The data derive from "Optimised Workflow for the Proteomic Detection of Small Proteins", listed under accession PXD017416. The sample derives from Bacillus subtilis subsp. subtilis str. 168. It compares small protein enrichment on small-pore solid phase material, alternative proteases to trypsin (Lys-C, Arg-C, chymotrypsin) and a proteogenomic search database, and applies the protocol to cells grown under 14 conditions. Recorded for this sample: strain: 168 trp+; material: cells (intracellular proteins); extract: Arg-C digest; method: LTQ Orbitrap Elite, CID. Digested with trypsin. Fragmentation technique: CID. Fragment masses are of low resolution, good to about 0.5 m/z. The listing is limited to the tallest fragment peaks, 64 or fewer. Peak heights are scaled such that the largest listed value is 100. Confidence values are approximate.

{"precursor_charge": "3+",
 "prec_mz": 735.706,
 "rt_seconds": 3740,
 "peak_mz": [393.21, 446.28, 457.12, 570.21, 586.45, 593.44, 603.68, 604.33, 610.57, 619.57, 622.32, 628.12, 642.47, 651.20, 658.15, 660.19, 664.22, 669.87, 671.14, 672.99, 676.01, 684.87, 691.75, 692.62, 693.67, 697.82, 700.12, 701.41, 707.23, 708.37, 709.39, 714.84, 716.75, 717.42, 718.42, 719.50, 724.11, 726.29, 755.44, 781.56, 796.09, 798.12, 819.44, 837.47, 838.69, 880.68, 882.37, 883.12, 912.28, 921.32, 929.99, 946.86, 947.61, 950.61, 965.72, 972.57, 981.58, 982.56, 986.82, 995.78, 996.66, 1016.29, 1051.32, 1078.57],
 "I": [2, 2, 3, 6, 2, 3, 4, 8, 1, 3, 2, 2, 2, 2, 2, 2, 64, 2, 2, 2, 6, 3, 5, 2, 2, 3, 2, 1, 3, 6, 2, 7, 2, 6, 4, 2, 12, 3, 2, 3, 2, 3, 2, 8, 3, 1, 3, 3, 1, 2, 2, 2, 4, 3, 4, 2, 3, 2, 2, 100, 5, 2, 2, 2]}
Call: NTPESDELLKQIEDFVATR (0.99)
Mods: none
Bond coverage: 8 of 18
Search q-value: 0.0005
Organism: Bacillus subtilis
Observed mass: 2204.096 Da
Peptide ends: one end was not made by the enzyme
Order not fixed by the main ion series: N1-T2, P3-D6, E7-K10, E13-D14, F15-A17
Interpreted peaks: 593.44 -> y5, 837.47 -> y7, 950.61 -> y8, 1078.57 -> y9, 781.56 -> y13²⁺, 995.78 -> y17²⁺, 664.22 -> y17³⁺, 684.87 -> b12²⁺, 965.72 -> b17²⁺, 1016.29 -> b18²⁺